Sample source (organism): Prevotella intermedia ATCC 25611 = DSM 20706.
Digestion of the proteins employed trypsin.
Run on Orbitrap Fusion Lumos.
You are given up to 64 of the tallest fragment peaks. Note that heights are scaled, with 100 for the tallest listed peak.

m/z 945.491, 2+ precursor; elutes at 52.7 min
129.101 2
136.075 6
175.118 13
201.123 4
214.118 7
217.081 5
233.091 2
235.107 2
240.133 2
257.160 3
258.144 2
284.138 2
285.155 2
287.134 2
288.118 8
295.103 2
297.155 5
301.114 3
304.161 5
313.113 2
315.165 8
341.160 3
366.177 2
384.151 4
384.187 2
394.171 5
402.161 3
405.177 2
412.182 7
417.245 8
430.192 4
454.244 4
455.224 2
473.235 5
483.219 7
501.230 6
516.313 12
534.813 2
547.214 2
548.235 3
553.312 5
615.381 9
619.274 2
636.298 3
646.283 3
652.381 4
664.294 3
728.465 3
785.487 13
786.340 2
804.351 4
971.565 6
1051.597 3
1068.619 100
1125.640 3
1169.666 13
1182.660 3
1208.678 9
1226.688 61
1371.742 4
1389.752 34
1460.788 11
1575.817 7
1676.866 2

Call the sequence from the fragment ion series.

The precursor ion at m/z 945.491 carries charge 2+, so its neutral mass is 1888.967 Da.

Series: y; read from: C-terminus; start: water plus a proton (19.018):
y1 175.118: +156.100 = R
y2 304.161: +129.043 = E
y3 417.245: +113.084 = L/I
y4 516.313: +99.068 = V
y5 615.381: +99.068 = V
y6 728.465: +113.084 = L/I
y7 785.487: +57.022 = G
y8 971.565: +186.078 = W
y9 1068.619: +97.054 = P
y10 1169.666: +101.047 = T
y11 1226.688: +57.022 = G
y12 1389.752: +163.064 = Y
y13 1460.788: +71.036 = A
y14 1575.817: +115.029 = perhaps D
y15 1676.866: +101.049 = T
Final y -> MH+: 213.11 = tentatively G + R, or N + V, order unknown

Beginning at a proton (1.007), read the b ions from the N-terminus:
b 214.118: +213.111 = tentatively G + R, or N + V, order unknown
b 315.165: +101.047 = T
b 430.192: +115.027 = perhaps D
b 501.230: +71.038 = A
b 664.294: +163.064 = Y

Sequence with mass gaps: [213.111 Da]T[115.027 Da]AYGTPWGLVVLER. Read L as L or I.

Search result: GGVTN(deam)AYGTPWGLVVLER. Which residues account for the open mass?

GGV weighs 213.111, for the gap of 213.111.
N(deam) weighs 115.027, for the gap of 115.027.
Calculated mass 1888.968 Da; observed 1888.967 Da.

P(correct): 0.99
Peak annotations:
136.075: Imm-Y
175.118: y1
201.123: VT internal
214.118: b3
217.081: TN(deam) internal
235.107: AY internal
240.133: GVT-H2O internal
258.144: GVT internal
284.138: PW internal
287.134: y2-NH3
288.118: TN(deam)A internal
297.155: b4-H2O
304.161: y2
315.165: b4
341.160: PWG internal
412.182: b5-H2O
417.245: y3
430.192: b5
454.244: PWGL internal
473.235: a6
483.219: b6-H2O
501.230: b6
516.313: y4
534.813: y9++
553.312: PWGLV internal
615.381: y5
636.298: a7
646.283: b7-H2O
652.381: PWGLVV internal
664.294: b7
728.465: y6
785.487: y7
804.351: b9-H2O
971.565: y8
1051.597: y9-NH3
1068.619: y9
1169.666: y10
1208.678: y11-H2O
1226.688: y11
1371.742: y12-H2O
1389.752: y12
1460.788: y13
1575.817: y14
1676.866: y15